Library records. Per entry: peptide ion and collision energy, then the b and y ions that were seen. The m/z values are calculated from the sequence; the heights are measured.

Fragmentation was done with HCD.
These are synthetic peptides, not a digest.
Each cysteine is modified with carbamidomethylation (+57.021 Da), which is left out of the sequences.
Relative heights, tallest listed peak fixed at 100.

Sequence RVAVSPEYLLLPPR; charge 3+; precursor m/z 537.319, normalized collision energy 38
[175.119,63] [y1]
[185.116,4] [y3^2]
[272.172,8] [y2]
[369.224,81] [y3]
[426.282,8] [b4]
[482.309,59] [y4]
[513.314,18] [b5]
[595.393,52] [y5]
[708.477,17] [y6]
[739.410,100] [b7]
[871.540,10] [y7]
[902.473,49] [b8]
[1015.557,24] [b9]
[1128.641,6] [b10]

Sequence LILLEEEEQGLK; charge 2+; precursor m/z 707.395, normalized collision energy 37
[147.113,8] [y1]
[227.175,100] [b2]
[260.197,3] [y2]
[317.218,18] [y3]
[340.259,18] [b3]
[445.277,16] [y4]
[453.344,1] [b4]
[574.320,13] [y5]
[582.386,1] [b5]
[703.362,11] [y6]
[832.405,16] [y7]
[961.447,26] [y8]
[1074.531,18] [y9]
[1187.615,15] [y10]
[1300.699,1] [y11]

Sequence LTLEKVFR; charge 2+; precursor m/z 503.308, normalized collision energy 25
[175.119,8] [y1]
[215.139,38] [b2]
[275.179,2] [y4^2]
[322.187,10] [y2]
[328.223,2] [b3]
[339.700,3] [y5^2]
[396.242,94] [y6^2]
[421.256,22] [y3]
[446.766,100] [y7^2]
[457.266,11] [b4]
[549.351,42] [y4]
[585.361,2] [b5]
[678.393,50] [y5]
[684.429,5] [b6]
[791.477,65] [y6]
[831.497,3] [b7]
[892.525,14] [y7]

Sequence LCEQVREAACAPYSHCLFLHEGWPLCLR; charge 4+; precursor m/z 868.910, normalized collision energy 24
[175.119,18] [y1]
[274.122,30] [b2]
[329.689,15] [y5^2]
[458.221,8] [b7^2]
[493.740,12] [b8^2]
[529.258,19] [b9^2]
[584.290,37] [y9^2]
[609.274,47] [b10^2]
[613.305,12] [y14^3]
[642.315,8] [y15^3]
[644.792,36] [b11^2]
[658.370,100] [y5]
[714.366,13] [y11^2]
[729.021,72] [y17^3]
[752.700,11] [y18^3]
[806.043,16] [y19^3]
[815.042,28] [b20^3]
[844.450,24] [y6]
[850.924,16] [y13^2]
[858.056,57] [b21^3]
[877.063,31] [b22^3]
[901.471,67] [y7]
[919.453,26] [y14^2]
[939.089,28] [b23^3]
[948.449,19] [y23^3]
[962.969,20] [y15^2]
[1030.514,34] [y8]
[1044.501,15] [y16^2]
[1057.510,22] [b9]
[1067.172,19] [y26^3]
[1093.027,83] [y17^2]
[1096.987,13] [b18^2]
[1128.546,18] [y18^2]
[1153.529,22] [b19^2]
[1167.573,15] [y9]
[1217.540,13] [b10]
[1288.577,32] [b11]

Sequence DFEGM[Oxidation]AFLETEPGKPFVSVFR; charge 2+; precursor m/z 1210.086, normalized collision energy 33
[175.119,11] [y1]
[263.103,8] [b2]
[322.187,8] [y2]
[449.167,8] [b4]
[508.288,12] [y4]
[567.327,8] [y10^2]
[596.202,8] [b5]
[667.239,13] [b6]
[814.308,11] [b7]
[851.477,48] [y7]
[1133.647,100] [y10]
[1262.689,19] [y11]
[1363.737,26] [y12]
[1492.779,21] [y13]
[1605.864,21] [y14]